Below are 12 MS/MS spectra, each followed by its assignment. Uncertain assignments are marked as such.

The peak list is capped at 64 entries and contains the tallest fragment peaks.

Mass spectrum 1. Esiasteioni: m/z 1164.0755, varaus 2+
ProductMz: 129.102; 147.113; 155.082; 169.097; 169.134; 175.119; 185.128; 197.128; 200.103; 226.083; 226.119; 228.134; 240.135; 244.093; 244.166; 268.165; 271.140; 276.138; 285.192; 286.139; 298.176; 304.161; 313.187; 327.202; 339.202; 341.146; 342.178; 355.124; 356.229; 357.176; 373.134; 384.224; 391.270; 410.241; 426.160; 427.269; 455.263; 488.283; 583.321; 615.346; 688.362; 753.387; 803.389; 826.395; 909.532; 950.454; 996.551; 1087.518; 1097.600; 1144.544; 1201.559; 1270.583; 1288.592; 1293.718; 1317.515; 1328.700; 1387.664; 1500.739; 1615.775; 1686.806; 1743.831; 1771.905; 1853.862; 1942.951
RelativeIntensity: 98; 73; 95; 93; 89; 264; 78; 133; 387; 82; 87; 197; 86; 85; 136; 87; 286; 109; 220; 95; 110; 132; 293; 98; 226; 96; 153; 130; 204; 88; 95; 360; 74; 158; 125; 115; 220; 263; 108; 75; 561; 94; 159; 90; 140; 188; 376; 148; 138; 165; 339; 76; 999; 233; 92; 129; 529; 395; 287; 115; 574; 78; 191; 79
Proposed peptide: AGALAAQGADLVSGGHFDAEAIER with an M+1 precursor (99%)
Chemical formula: C99H156N30O35
Intensity explained: 66%
From protein: Spectrin beta chain, non-erythrocytic 1 (LOC118278469, A0A9R0E5Y1)
Order not fixed by the main ion series: A1-A3, A19-E20, A21-I22
Fragment ions:
175.119 → y1
304.161 → y2
488.283 → y4
688.362 → y6
803.389 → y7
950.454 → y8
1087.518 → y9
1144.544 → y10
1201.559 → y11
1288.592 → y12
1387.664 → y13
1500.739 → y14
1615.775 → y15
1686.806 → y16
1743.831 → y17
200.103 → b3
313.187 → b4
384.224 → b5
455.263 → b6
583.321 → b7
1270.583 → y12-18
1853.862 → y18-18
285.192 → a4
356.229 → a5
427.269 → a6
185.128 → internal AL
244.093 → internal GAD
271.140 → internal AAQ
327.202 → internal ALAA
357.176 → internal GADL

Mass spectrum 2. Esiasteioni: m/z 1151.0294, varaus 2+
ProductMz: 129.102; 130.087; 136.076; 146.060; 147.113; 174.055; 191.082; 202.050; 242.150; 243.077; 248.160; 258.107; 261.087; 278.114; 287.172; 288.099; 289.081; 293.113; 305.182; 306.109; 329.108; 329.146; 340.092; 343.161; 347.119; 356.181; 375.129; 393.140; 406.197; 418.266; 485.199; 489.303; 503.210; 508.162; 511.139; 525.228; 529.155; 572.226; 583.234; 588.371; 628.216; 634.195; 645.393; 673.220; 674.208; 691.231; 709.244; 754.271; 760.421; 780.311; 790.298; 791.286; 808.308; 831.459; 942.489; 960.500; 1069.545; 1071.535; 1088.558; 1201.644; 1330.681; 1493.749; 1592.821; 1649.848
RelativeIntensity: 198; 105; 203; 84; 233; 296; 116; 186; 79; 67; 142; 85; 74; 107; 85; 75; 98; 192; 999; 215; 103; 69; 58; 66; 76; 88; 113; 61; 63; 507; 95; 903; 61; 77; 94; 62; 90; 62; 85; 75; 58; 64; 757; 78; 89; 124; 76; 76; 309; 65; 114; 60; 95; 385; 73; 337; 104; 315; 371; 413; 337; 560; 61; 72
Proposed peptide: W(diox)SSDGSGVYEIQEADGVAIGTK (90%)
Chemical formula: C98H149N25O39
Precursor error: -0.1 ppm
Intensity explained: 81%
Order not fixed by the main ion series: W1-S2, G5-S6
Fragment ions:
147.113 → y1
248.160 → y2
305.182 → y3
418.266 → y4
489.303 → y5
588.371 → y6
645.393 → y7
760.421 → y8
831.459 → y9
960.500 → y10
1088.558 → y11
1201.644 → y12
1330.681 → y13
1493.749 → y14
1592.821 → y15
1649.848 → y16
306.109 → b2
393.140 → b3
508.162 → b4
709.244 → b7
808.308 → b8
129.102 → y1-18
130.087 → y1-17
287.172 → y3-18
942.489 → y10-18
1071.535 → y11-17
288.099 → b2-18
375.129 → b3-18
691.231 → b7-18
790.298 → b8-18
191.082 → a1
278.114 → a2
780.311 → a8
242.150 → internal IQ
258.107 → internal QE
293.113 → internal YE
329.146 → internal QEA
343.161 → internal ADGV
347.119 → internal SSDG
406.197 → internal YEI
136.076 → imm Y

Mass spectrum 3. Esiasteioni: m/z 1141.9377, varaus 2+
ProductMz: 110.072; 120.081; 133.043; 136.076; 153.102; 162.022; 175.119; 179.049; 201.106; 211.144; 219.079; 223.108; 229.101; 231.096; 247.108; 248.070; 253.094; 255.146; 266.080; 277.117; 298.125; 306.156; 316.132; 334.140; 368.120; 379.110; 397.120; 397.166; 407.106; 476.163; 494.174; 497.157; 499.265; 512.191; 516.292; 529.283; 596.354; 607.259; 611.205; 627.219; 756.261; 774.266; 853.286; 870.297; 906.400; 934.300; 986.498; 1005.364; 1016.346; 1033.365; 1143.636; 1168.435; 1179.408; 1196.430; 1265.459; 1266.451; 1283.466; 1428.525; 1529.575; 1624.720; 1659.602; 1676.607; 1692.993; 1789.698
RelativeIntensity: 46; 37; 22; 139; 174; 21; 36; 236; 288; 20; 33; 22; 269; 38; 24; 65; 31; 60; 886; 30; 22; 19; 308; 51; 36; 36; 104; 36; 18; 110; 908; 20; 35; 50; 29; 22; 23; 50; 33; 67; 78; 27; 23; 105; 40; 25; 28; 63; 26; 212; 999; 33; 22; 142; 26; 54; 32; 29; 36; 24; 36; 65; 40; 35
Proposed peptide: VC(cam)HDDENYYSYTEIPMSC(cam) (99%)
Chemical formula: C96H135N23O36S3
Precursor error: +0.3 ppm
Intensity explained: 70%
Order not fixed by the main ion series: V1-H3, Y11-E13
Fragment ions:
179.049 → y1
266.080 → y2
397.120 → y3
494.174 → y4
607.259 → y5
397.166 → b3
512.191 → b4
627.219 → b5
756.261 → b6
870.297 → b7
1033.365 → b8
1196.430 → b9
1283.466 → b10
1676.607 → b13
1789.698 → b14
248.070 → y2-18
379.110 → y3-18
476.163 → y4-18
853.286 → b7-17
1016.346 → b8-17
1179.408 → b9-17
1265.459 → b10-18
1428.525 → b11-18
1529.575 → b12-18
1659.602 → b13-17
1168.435 → a9
201.106 → internal PM-28
211.144 → internal IP
219.079 → internal MS
229.101 → internal PM
231.096 → internal TE
253.094 → internal HD
316.132 → internal PMS
368.120 → internal HDD
110.072 → imm H
133.043 → imm C(cam)
136.076 → imm Y

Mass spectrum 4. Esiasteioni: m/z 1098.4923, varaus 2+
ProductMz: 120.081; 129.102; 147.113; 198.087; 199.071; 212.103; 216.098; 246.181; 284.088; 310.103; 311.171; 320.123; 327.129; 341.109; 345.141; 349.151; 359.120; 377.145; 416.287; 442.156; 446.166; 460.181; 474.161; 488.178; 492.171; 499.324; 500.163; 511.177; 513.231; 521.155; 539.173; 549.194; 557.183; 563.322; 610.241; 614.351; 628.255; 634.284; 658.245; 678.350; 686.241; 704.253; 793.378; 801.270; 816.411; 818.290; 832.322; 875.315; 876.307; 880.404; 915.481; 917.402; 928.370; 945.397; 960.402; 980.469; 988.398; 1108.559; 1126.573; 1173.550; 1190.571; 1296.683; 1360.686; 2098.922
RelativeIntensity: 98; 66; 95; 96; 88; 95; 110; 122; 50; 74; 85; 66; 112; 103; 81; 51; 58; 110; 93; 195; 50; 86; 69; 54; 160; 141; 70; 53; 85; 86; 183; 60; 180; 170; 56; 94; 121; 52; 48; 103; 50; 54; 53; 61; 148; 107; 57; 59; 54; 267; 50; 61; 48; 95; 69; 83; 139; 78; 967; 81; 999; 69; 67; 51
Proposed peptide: QSEN(deam)GGFDGIPNVSDDM(ox)GIVK (90%)
Chemical formula: C91H142N24O37S
Precursor error: +0.5 ppm
Intensity explained: 75%
Order not fixed by the main ion series: Q1-S2, N4-D8, G9-I10, P11-V13, G18-I19
Fragment ions:
147.113 → y1
246.181 → y2
416.287 → y4
563.322 → y5
678.350 → y6
793.378 → y7
880.404 → y8
1190.571 → y11
1360.686 → y13
216.098 → b2
345.141 → b3
129.102 → y1-18
499.324 → y5-64
614.351 → y6-64
816.411 → y8-64
915.481 → y9-64
1126.573 → y11-64
1173.550 → y11-17
1296.683 → y13-64
198.087 → b2-18
199.071 → b2-17
327.129 → b3-18
442.156 → b4-18
500.163 → b5-17
557.183 → b6-17
704.253 → b7-17
818.290 → b8-18
875.315 → b9-18
876.307 → b9-17
988.398 → b10-18
212.103 → internal PN
311.171 → internal PNV
320.123 → internal GFD
359.120 → internal EN(deam)GG
377.145 → internal N(deam)GGF
513.231 → internal PNVSD
628.255 → internal PNVSDD
120.081 → imm F

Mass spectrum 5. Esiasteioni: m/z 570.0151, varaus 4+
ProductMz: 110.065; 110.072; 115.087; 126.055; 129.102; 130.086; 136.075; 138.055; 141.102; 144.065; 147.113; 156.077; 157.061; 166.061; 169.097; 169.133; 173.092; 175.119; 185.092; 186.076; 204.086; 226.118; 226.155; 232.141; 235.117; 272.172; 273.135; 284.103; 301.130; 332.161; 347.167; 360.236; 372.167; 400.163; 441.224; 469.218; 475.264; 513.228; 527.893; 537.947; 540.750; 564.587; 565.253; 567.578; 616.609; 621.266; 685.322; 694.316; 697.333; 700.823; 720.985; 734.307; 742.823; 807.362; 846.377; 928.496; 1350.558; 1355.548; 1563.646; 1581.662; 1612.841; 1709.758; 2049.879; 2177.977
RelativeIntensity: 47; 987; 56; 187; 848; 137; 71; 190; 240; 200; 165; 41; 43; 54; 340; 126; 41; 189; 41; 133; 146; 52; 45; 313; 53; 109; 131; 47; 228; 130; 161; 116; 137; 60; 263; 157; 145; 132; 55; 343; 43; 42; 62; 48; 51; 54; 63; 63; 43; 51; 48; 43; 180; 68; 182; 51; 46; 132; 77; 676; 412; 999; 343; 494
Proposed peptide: KVPAYHPQDNNREEHDN(deam)GR (90%)
Chemical formula: C94H141N33O34
Precursor error: -0.3 ppm
Intensity explained: 31%
Order not fixed by the main ion series: K1-V2, P3-H6, P7-D9, N10-D16
Fragment ions:
175.119 → y1
232.141 → y2
347.167 → y3
621.266 → y10^2
1581.662 → y13
527.893 → y13^3
2049.879 → y17
513.228 → y17^4
1563.646 → y13-18
332.161 → internal PAY
372.167 → internal AYH
469.218 → internal PAYH
110.072 → imm H
136.075 → imm Y

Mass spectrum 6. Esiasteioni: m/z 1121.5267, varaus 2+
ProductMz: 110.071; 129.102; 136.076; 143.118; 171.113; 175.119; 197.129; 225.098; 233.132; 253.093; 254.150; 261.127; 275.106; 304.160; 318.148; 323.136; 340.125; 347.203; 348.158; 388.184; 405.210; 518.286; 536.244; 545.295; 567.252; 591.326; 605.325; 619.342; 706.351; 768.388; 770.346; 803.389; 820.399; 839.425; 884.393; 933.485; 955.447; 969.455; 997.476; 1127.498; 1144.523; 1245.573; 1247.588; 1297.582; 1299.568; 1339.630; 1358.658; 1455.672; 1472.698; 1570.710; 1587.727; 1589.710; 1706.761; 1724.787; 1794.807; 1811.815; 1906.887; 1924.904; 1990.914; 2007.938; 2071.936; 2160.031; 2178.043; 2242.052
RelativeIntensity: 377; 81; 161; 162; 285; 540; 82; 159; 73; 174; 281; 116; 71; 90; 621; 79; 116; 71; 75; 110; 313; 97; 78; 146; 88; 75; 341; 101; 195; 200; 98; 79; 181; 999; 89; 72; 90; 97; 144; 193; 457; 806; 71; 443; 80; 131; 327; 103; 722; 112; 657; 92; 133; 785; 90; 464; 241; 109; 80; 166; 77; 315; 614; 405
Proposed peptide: AVM(ox)LSHDNLTW(kyn)DAYSITER (90%)
Chemical formula: C96H148N26O34S
Precursor error: +0.7 ppm
Intensity explained: 76%
Order not fixed by the main ion series: A1-V2, S5-H6, W11-D12, S15-I16
Fragment ions:
175.119 → y1
304.160 → y2
405.210 → y3
605.325 → y5
768.388 → y6
839.425 → y7
1144.523 → y9
1245.573 → y10
1358.658 → y11
1472.698 → y12
1587.727 → y13
1811.815 → y15
1924.904 → y16
2071.936 → y17
171.113 → b2
318.148 → b3
770.346 → b7
884.393 → b8
997.476 → b9
388.184 → y3-17
1127.498 → y9-17
1455.672 → y12-17
1570.710 → y13-17
1794.807 → y15-17
1906.887 → y16-18
2007.938 → y17-64
254.150 → b3-64
591.326 → b6-64
706.351 → b7-64
820.399 → b8-64
933.485 → b9-64
1339.630 → b12-64
1706.761 → b15-18
143.118 → a2
2242.052 → precursor
225.098 → internal SH
233.132 → internal M(ox)L-28
253.093 → internal HD
261.127 → internal M(ox)L
340.125 → internal SHD
348.158 → internal M(ox)LS
110.071 → imm H
136.076 → imm Y

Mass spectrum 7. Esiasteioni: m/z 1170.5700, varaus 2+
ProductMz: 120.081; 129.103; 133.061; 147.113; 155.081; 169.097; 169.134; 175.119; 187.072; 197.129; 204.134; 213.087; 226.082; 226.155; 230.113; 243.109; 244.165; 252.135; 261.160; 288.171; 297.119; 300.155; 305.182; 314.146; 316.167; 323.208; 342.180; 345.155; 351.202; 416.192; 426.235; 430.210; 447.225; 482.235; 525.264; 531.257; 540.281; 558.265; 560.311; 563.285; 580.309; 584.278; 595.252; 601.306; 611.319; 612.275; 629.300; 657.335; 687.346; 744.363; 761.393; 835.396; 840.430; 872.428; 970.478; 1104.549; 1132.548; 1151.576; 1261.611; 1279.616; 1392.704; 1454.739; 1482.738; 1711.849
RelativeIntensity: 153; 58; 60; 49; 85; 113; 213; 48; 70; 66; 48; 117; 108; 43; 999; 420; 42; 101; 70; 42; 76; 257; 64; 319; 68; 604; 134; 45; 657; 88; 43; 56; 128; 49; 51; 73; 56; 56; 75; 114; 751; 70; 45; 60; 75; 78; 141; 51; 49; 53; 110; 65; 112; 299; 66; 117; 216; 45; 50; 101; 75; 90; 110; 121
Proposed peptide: NQAPAFPPFPTFGQPYPGPVPN (90%)
Chemical formula: C113H154N26O29
Precursor error: -5.1 ppm
Intensity explained: 63%
Order not fixed by the main ion series: N1-Q2, P4-A5, P7-F9, P10-Q14, P15-Y16, P17-G18, P19-V20
Fragment ions:
133.061 → y1
230.113 → y2
426.235 → y4
580.309 → y6
840.430 → y8
1711.849 → y16
243.109 → b2
314.146 → b3
482.235 → b5
629.300 → b6
970.478 → b9
213.087 → y2-17
563.285 → y6-17
226.082 → b2-17
297.119 → b3-17
612.275 → b6-17
601.306 → a6
155.081 → internal PG
169.097 → internal AP
169.134 → internal PV-28
197.129 → internal PV
252.135 → internal PGP
316.167 → internal PAF
342.180 → internal FPP
351.202 → internal PGPV
430.210 → internal FGQP
531.257 → internal PTFGQ
540.281 → internal PPFPT
611.319 → internal PYPGPV
657.335 → internal PAFPPF
687.346 → internal PPFPTF
120.081 → imm F

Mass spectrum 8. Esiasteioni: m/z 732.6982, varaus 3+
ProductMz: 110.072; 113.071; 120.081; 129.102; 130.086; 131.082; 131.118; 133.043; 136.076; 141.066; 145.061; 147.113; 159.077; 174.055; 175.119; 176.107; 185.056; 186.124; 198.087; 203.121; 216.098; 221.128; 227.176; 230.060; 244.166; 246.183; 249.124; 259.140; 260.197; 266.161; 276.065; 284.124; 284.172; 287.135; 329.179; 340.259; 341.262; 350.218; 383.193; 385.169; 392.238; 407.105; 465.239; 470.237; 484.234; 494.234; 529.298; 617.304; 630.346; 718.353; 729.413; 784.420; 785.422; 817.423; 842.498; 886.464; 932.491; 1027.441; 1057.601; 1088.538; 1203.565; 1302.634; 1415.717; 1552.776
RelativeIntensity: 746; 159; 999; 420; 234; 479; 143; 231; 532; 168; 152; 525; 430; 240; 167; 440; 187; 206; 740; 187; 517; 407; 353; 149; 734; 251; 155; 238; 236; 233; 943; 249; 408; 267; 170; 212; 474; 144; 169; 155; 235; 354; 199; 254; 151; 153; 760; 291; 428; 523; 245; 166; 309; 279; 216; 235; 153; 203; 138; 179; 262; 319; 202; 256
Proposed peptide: ASGAAADVHLVDGDVVTFGEHK with an M+1 precursor (99%)
Chemical formula: C95H147N27O33
Intensity explained: 45%
Order not fixed by the main ion series: A1-S2, A5-V8, G13-V15, G19-E20
Fragment ions:
147.113 → y1
284.172 → y2
470.237 → y4
617.304 → y5
718.353 → y6
817.423 → y7
1088.538 → y10
1203.565 → y11
1302.634 → y12
1415.717 → y13
1552.776 → y14
159.077 → b2
216.098 → b3
287.135 → b4
129.102 → y1-18
130.086 → y1-17
266.161 → y2-18
141.066 → b2-18
198.087 → b3-18
131.082 → a2
259.140 → a4
350.218 → internal VHL
110.072 → imm H
120.081 → imm F

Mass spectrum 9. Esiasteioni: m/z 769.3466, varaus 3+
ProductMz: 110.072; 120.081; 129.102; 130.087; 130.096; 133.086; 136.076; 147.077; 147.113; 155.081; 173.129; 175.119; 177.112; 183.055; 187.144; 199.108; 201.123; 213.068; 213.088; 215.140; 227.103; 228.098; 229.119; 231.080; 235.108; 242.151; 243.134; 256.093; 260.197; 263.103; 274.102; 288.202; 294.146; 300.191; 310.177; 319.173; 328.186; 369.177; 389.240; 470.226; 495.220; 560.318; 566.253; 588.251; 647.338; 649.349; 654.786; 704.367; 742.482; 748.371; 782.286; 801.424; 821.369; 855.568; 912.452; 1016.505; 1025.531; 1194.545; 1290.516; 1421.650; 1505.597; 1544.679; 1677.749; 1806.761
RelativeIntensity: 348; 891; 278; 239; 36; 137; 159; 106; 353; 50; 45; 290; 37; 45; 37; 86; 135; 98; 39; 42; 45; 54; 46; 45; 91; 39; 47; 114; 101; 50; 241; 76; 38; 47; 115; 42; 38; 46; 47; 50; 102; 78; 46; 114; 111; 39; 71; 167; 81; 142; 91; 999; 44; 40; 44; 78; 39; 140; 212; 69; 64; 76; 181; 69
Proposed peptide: DGTLIEDFVFDSQPGSGAIGSR, carrying a calcium ion in place of two protons (+37.947 Da) at an undetermined site (90%)
Fragment ions:
175.119 → y1
319.173 → y3
560.318 → y6
647.338 → y7
704.367 → y8
801.424 → y9
1016.505 → y11
1677.749 → y16
1806.761 → y17
274.102 → b3
782.286 → b7
1290.516 → b11
1505.597 → b13
912.452 → y10-17
256.093 → b3-18
369.177 → b4-18
155.081 → internal PG
187.144 → internal TL-28
215.140 → internal TL
235.108 → internal FD-28
242.151 → internal GAI
243.134 → internal IE
263.103 → internal FD
120.081 → imm F

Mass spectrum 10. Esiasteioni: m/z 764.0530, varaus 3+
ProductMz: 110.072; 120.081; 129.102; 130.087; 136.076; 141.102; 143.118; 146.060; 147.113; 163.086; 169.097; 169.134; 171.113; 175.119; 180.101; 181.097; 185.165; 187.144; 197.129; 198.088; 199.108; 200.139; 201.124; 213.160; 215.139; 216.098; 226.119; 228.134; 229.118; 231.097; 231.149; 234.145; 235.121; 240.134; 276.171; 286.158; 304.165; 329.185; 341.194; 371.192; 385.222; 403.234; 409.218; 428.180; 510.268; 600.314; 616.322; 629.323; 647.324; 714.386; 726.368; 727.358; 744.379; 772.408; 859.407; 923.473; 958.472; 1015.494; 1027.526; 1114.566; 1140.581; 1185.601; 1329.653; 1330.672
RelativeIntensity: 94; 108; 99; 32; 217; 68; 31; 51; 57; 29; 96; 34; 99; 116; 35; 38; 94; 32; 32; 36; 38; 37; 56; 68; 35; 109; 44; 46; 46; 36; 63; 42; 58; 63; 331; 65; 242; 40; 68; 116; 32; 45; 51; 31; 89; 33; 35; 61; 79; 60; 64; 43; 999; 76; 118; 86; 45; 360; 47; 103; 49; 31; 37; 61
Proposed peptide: W(kyn)LVTNLTEGSAVGVDPHTFSR (90%)
Chemical formula: C101H156N28O33
Precursor error: -0.8 ppm
Intensity explained: 73%
Order not fixed by the main ion series: W1-L2, T4-E8, G9-S10, F19-S20
Fragment ions:
175.119 → y1
409.218 → y3
510.268 → y4
647.324 → y5
744.379 → y6
859.407 → y7
958.472 → y8
1015.494 → y9
1114.566 → y10
1185.601 → y11
1329.653 → y13
304.165 → b2
403.234 → b3
726.368 → y6-18
727.358 → y6-17
286.158 → b2-18
385.222 → b3-18
600.314 → b5-18
714.386 → b6-17
163.086 → a1
276.171 → a2
143.118 → internal AV-28
171.113 → internal AV
185.165 → internal LV-28
187.144 → internal LT-28
197.129 → internal LT-18
198.088 → internal TN-18
200.139 → internal NL-28
201.124 → internal VT
213.160 → internal LV
215.139 → internal LT
216.098 → internal TN
228.134 → internal NL
231.097 → internal TE
235.121 → internal PH
329.185 → internal TNL
371.192 → internal VGVD
110.072 → imm H
120.081 → imm F

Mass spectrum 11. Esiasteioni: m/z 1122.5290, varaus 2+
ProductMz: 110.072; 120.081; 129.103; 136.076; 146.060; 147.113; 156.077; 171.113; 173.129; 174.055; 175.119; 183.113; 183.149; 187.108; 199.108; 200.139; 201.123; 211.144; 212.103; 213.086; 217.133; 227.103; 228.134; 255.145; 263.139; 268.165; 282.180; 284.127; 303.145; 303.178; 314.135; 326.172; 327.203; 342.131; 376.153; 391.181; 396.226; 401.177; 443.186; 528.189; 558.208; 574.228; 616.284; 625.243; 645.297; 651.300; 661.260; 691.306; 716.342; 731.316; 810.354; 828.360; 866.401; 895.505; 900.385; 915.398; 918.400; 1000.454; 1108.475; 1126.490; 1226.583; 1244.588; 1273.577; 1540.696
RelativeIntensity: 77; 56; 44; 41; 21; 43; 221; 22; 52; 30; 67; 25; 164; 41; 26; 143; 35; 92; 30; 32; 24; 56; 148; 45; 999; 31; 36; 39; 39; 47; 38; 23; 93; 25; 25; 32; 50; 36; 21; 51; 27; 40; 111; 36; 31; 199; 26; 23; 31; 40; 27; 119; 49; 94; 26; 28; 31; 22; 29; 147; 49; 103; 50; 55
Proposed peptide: NLVSSGWQDKEPEDGEPIPF (60%) or none of these (40%)
Fragment ions:
263.139 → y2
1000.454 → y9
228.134 → b2
327.203 → b3
1244.588 → b11
396.226 → b4-18
1226.583 → b11-18
200.139 → a2
342.131 → internal PED
625.243 → internal PEDGEP
120.081 → imm F

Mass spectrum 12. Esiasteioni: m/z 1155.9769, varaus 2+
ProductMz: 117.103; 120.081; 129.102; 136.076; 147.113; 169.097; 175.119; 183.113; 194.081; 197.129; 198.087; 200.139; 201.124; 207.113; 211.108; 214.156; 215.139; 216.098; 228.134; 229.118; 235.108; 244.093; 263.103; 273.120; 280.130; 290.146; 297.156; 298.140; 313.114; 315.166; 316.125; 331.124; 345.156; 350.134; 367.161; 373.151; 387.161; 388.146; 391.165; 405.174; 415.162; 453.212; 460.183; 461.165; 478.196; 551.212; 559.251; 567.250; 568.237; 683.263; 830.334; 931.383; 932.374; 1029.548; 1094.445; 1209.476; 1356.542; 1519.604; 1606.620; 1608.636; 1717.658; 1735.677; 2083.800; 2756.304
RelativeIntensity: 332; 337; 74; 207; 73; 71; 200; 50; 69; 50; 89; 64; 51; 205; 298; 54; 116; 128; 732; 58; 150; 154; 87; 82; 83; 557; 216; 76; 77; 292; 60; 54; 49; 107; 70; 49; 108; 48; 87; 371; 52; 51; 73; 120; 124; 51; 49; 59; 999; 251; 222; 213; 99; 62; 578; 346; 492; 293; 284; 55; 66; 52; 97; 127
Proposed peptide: VQSFDQSYFDYTFDYN(deam)RD (99%)
Chemical formula: C105H135N23O37
Precursor error: +0.1 ppm
Intensity explained: 75%
Order not fixed by the main ion series: V1-Q2, F4-S7, R17-D18
Fragment ions:
290.146 → y2
405.174 → y3
568.237 → y4
683.263 → y5
830.334 → y6
931.383 → y7
1094.445 → y8
1209.476 → y9
1356.542 → y10
1519.604 → y11
228.134 → b2
315.166 → b3
273.120 → y2-17
387.161 → y3-18
388.146 → y3-17
551.212 → y4-17
1717.658 → y13-17
211.108 → b2-17
297.156 → b3-18
298.140 → b3-17
559.251 → b5-18
200.139 → a2
198.087 → internal QS-18
207.113 → internal SF-28
216.098 → internal QS
235.108 → internal SF
244.093 → internal DQ
263.103 → internal FD
313.114 → internal DQS-18
331.124 → internal DQS
350.134 → internal SFD
478.196 → internal QSFD
120.081 → imm F
136.076 → imm Y

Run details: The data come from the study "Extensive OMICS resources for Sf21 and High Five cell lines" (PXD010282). The study covers Spodoptera frugiperda and Trichoplusia ni. Cleavage enzyme: trypsin. Note that fragments of known charge are reported as if singly charged.